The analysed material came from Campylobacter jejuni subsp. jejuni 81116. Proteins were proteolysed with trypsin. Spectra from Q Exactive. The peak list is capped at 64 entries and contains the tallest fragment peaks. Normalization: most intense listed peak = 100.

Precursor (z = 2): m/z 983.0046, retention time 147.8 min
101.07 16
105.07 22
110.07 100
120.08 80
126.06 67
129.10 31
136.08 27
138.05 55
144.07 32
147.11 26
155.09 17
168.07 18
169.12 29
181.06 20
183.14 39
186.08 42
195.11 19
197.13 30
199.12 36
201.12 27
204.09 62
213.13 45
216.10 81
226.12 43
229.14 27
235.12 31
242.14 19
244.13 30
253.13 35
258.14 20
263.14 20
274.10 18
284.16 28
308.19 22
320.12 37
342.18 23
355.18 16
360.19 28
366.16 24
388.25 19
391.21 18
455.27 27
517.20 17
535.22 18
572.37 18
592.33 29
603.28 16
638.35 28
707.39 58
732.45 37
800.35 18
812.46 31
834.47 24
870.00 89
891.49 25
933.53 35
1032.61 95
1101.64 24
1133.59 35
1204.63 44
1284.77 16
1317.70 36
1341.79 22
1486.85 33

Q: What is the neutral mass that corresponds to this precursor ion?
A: 1963.995 Da = 2 × (m/z − 1.00728).

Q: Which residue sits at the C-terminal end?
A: That is lysine (K).

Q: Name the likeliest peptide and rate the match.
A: SQFGDILANQGFDALLQK (99%)

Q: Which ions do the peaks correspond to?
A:
388.25 → y3
572.37 → y5
834.47 → y7
891.49 → y8
1133.59 → y10
1204.63 → y11
1317.70 → y12
216.10 → b2
535.22 → b5
258.14 → y2-NH3
707.39 → y13-NH3(2+)
517.20 → b5-H2O
320.12 → FGD internal
101.07 → imm Q
120.08 → imm F

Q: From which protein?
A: Phospholipid-binding protein MlaC (D0Y30_06990, A0A5T2BFL7), residues 165 to 182; it is shared, with other genes numbering 19.